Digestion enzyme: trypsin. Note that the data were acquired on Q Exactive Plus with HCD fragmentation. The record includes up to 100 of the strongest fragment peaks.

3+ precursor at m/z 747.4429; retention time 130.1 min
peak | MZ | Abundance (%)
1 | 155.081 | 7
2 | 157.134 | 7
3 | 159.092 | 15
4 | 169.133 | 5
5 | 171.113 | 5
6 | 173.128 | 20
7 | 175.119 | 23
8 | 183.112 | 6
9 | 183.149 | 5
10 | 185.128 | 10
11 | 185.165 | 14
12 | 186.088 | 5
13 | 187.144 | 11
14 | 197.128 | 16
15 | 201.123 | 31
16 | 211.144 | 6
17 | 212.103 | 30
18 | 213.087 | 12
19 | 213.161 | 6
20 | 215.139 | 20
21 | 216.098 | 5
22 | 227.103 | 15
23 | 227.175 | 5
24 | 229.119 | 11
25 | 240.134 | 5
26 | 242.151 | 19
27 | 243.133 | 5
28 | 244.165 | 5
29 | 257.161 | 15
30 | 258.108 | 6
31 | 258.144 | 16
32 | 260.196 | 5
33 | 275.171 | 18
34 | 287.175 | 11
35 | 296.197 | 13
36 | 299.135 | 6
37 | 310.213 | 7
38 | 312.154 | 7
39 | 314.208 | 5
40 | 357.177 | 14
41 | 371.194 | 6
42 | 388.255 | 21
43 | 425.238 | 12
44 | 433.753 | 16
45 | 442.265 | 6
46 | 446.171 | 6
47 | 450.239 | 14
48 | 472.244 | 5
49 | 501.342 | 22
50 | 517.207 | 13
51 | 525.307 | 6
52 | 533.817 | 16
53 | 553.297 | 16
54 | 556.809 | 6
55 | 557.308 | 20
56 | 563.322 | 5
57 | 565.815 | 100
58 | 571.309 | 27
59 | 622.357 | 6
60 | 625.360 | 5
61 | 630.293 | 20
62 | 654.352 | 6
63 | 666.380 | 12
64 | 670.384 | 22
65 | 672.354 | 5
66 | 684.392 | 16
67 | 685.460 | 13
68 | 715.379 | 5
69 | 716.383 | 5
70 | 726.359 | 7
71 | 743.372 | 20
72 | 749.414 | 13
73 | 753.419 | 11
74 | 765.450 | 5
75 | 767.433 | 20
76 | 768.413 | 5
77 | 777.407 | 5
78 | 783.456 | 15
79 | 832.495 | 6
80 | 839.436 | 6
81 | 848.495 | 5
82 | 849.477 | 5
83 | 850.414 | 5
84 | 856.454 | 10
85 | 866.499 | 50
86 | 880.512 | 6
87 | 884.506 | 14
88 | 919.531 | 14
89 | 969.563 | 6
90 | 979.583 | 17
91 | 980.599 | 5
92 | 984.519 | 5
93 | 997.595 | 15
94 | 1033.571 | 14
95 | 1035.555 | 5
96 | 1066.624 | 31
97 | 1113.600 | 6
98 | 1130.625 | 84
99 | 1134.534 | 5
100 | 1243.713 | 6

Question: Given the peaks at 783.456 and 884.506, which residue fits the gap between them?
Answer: A residue mass of 101.048, that of threonine (T), matches the observed gap of 101.050.

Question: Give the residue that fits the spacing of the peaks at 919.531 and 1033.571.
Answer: It works out to 114.040, which fits asparagine (N) (residue mass 114.043).

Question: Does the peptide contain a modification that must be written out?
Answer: Yes. Modification entry: oxidation on M14.

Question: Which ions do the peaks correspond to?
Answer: 275.171 y2 | 388.255 y3 | 501.342 y4 | 685.460 y6 | 832.495 y7 | 919.531 y8 | 1033.571 y9 | 1130.625 y10 | 565.815 y10(2+) | 1243.713 y11 | 622.357 y11(2+) | 201.123 b2 | 314.208 b3 | 442.265 b4 | 571.309 b5 | 783.456 b7 | 884.506 b8 | 997.595 b9 | 257.161 y2-H2O | 258.144 y2-NH3 | 1066.624 y10-CH4SO | 1113.600 y10-NH3 | 533.817 y10-CH4SO(2+) | 556.809 y10-H2O(2+) | 183.112 b2-H2O | 296.197 b3-H2O | 425.238 b4-NH3 | 553.297 b5-H2O | 765.450 b7-H2O | 866.499 b8-H2O | 979.583 b9-H2O | 173.128 a2 | 157.134 AL-CO internal | 183.149 LP-CO internal | 185.128 AL internal | 185.165 VL-CO internal | 187.144 TL-CO internal | 197.128 TL-H2O internal | 211.144 LP internal | 212.103 PN internal | 213.161 VL internal | 215.139 TL internal | 227.175 LL internal | 229.119 EV internal | 242.151 LQ internal | 258.108 QE internal | 299.135 PNS internal | 357.177 QEV internal | 371.194 LQE internal | 446.171 PNSM(+15.99) internal | 517.207 PNSM(+15.99)A internal | 630.293 PNSM(+15.99)AL internal

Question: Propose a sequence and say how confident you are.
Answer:
#1 VTLQEVLTLLPNSM(+15.99)ALLLQK: 99%

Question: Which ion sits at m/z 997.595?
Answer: The peak at m/z 997.595 is the ion b9, which here means the first 9 residues (VTLQEVLTL), charge 1+.

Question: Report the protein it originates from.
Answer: Focadhesin (FOCAD, Q5VW36), residues 1724 to 1743.

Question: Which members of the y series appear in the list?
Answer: y2, y3, y4, y6, y7, y8, y9, y10 and y11.

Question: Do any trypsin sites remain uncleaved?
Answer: Zero missed sites.